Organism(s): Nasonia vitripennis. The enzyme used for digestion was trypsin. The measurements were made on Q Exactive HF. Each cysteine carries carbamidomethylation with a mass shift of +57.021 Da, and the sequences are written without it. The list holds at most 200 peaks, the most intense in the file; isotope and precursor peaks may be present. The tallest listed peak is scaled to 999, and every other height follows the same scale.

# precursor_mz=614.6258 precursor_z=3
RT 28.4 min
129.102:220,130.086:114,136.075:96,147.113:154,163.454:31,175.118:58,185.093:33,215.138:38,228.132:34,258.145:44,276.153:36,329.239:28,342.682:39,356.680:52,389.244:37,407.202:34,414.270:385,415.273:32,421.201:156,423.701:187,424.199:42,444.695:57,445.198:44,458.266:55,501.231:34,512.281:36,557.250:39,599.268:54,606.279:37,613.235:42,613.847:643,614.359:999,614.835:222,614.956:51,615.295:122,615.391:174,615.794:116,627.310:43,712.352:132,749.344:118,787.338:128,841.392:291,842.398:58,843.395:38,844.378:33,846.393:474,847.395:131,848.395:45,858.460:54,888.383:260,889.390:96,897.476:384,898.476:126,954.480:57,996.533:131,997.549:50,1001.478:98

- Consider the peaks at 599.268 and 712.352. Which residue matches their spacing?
  A residue mass of 113.084, that of leucine or isoleucine (L/I), matches the observed gap of 113.084.

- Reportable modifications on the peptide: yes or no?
  No reportable modification.

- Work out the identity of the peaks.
  y1 +K: 147.113
y2 +E: 276.153
y4 +HV: 512.281
y5 +D: 627.310
y6 +C: 787.338
y7 +T: 888.383
y7^2: 444.695
y8 +L: 1001.478
y8^2: 501.231
b5: 599.268
b6 +L: 712.352
b6^2: 356.680
b7 +E: 841.392
b7^2: 421.201
b8 +L: 954.480
y1-H2O: 129.102
y1-NH3: 130.086
y2-H2O: 258.145
y9-NH3^2: 557.250
int. LT: 215.138
y7^2 13C: 445.198
b7 13C: 842.398
b7 13C2: 843.395
y7 13C: 889.390

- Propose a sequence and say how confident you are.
  CQRPGLELTCDHVEK
Estimated probability: 99%
Alternatives: none close

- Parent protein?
  Tektin (100117356, A0A7M7H5I6), residues 334 to 348.

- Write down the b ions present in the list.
  b5, b6, b7 and b8.